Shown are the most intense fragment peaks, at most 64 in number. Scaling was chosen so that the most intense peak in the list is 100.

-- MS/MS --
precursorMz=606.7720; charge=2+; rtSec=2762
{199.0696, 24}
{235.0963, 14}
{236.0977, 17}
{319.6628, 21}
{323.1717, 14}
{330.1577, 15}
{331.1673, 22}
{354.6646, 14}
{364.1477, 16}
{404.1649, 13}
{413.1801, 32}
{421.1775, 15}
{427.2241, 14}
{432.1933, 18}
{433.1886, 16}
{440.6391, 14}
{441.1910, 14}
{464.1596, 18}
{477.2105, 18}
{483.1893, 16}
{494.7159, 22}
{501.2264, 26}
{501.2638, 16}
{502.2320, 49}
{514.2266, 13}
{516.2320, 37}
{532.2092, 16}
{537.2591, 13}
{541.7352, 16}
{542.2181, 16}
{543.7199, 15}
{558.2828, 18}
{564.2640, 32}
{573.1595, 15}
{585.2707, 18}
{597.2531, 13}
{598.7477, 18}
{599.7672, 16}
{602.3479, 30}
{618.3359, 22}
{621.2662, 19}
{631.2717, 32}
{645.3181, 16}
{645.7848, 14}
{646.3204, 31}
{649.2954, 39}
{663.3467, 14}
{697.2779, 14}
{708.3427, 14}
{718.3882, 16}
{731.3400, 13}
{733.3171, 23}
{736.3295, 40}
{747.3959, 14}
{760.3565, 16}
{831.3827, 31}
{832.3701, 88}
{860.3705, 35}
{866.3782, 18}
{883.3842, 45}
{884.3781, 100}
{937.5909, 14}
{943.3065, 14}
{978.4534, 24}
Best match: SLEPAFDAFSE
Match confidence: 70%
Other contenders: something unlisted, probability 30%
Identified fragments: 235.0963 y2, 364.1477 y3-H2O, 427.2241 b4, 645.3181 b6, 697.2779 y6-H2O, 760.3565 b7, 831.3827 b8, 883.3842 y8, 978.4534 b9

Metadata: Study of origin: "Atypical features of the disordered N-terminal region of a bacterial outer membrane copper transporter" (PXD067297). Organism of origin: Caulobacter vibrioides NA1000. Sample conditions: strain: NA1000; medium: PYE. Digestion protease: trypsin. The instrument in this experiment was timsTOF Pro.